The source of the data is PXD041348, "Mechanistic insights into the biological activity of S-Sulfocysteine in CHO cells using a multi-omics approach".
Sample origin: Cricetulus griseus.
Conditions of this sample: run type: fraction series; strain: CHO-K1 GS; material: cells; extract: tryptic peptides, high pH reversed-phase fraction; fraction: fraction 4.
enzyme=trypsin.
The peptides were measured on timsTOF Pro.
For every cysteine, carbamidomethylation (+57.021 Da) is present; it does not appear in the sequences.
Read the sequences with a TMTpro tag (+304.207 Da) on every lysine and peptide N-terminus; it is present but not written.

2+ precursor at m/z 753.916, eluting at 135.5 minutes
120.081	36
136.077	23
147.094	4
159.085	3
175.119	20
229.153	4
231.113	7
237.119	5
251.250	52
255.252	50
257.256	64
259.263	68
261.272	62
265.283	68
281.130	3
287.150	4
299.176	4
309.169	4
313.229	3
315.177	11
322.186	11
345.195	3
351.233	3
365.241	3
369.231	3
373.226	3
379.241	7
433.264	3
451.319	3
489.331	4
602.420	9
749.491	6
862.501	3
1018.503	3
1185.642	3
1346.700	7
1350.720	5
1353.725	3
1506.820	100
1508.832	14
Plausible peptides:
#1 ALLFYGTDFR (secure, 99%)
Calculated mass: 1505.8203 Da
Bonds covered: 5 of 9
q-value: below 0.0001
Order not shown by the fragments: A1-L2, Y5-D8
Annotation:
120.081	36 Imm-F
136.077	23 Imm-Y
147.094	4 ?
159.085	3 ?
175.119	20 y_1
229.153	4 ?
231.113	7 ?
237.119	5 ?
251.250	52 ?
255.252	50 ?
257.256	64 ?
259.263	68 ?
261.272	62 ?
265.283	68 ?
281.130	3 ?
287.150	4 ?
299.176	4 ?
309.169	4 ?
313.229	3 ?
315.177	11 ?
322.186	11 y_2
345.195	3 ?
351.233	3 ?
365.241	3 ?
369.231	3 ?
373.226	3 ?
379.241	7 ?
433.264	3 ?
451.319	3 ?
489.331	4 b_2
602.420	9 b_3
749.491	6 b_4
862.501	3 ?
1018.503	3 y_8
1185.642	3 b_8
1346.700	7 ?
1350.720	5 ?
1353.725	3 ?
1506.820	100 prec
1508.832	14 ?